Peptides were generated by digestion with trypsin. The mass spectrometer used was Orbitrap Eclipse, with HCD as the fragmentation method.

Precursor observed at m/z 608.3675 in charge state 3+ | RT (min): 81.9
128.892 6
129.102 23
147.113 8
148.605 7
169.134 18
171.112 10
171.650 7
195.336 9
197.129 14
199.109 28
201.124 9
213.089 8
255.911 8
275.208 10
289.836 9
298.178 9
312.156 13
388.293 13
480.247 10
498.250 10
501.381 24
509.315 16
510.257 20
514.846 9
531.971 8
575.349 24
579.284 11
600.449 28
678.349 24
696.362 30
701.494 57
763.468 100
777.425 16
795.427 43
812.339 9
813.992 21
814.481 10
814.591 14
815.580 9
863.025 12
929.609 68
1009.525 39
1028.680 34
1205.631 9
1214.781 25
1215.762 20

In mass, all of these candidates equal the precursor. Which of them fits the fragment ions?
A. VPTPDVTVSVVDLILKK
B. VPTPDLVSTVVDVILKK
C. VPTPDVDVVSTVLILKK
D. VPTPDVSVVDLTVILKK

VPTPDVSVVDLTVILKK (D). Ion types: b and y; matched: 10 for A, 10 for B, 12 for C and 19 for D.

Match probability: 0.98
Peak assignments:
129.10: y1-H2O
147.11: y1
169.13: a2
171.11: PT-CO internal
197.13: b2
199.11: PT internal
201.12: TV internal
213.09: PD internal
275.21: y2
298.18: b3
312.16: PDV internal
388.29: y3
501.38: y4
509.32: y14(3+)
510.26: b5
514.85: y9(2+)
575.35: y16(3+)
600.45: y5
678.35: b7-H2O
696.36: b7
701.49: y6
763.47: y14(2+)
777.43: b8-H2O
795.43: b8
813.99: y15(2+)
814.59: y7
929.61: y8
1009.53: b10
1028.68: y9
1205.63: b12-H2O
1214.78: y11